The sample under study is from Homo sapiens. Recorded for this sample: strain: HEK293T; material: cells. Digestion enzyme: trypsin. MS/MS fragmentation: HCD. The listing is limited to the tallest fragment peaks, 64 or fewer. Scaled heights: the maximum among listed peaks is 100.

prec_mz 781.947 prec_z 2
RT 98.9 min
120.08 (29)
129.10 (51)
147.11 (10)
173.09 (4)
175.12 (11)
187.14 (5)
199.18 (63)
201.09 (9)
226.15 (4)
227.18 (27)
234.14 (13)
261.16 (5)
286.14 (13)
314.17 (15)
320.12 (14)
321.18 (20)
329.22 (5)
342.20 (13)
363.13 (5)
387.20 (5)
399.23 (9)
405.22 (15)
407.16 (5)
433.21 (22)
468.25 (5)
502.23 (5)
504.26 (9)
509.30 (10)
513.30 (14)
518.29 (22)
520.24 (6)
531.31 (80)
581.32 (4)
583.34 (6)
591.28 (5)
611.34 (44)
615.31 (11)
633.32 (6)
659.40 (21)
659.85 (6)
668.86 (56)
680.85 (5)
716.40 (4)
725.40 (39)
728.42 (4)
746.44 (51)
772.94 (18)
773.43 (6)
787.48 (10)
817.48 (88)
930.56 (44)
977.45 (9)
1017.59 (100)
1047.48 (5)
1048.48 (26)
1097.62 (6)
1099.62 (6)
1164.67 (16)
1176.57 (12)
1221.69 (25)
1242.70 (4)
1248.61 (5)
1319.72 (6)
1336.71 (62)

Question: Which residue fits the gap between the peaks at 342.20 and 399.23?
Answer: A difference of 57.03 is observed; it matches glycine (G), residue mass 57.02.

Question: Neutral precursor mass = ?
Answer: The expression (m/z − 1.00728) × 2 evaluates to 1561.879 Da.

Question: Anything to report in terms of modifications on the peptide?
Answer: Modifications to report: none.

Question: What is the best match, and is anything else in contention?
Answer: ILDGFSLASKPLSSK (confidence 0.99)

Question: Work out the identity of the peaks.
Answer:
1017.59,y10+
817.48,y8+
531.31,y5+
199.18,a2+
1336.71,y13+
668.86,y13++
129.10,y1-H2O+
746.44,y7+
611.34,y12++
930.56,y9+
725.40,y14++
120.08,immonium F
227.18,b2+
1221.69,y12+
433.21,int. LDGF
659.40,y6+
321.18,y3+
772.94,parent-H2O++
1164.67,y11+
405.22,int. GFSL
320.12,int. DGF
513.30,y5-H2O+
234.14,y2+
286.14,int. LDG
342.20,b3+
615.31,b6-H2O+
147.11,y1+
509.30,y10++
399.23,b4+
633.32,b6+
659.85,y13-H2O++
773.43,parent-NH3++
407.16,int. DGFS
1242.70,b12+
226.15,int. KP
716.40,y14-H2O++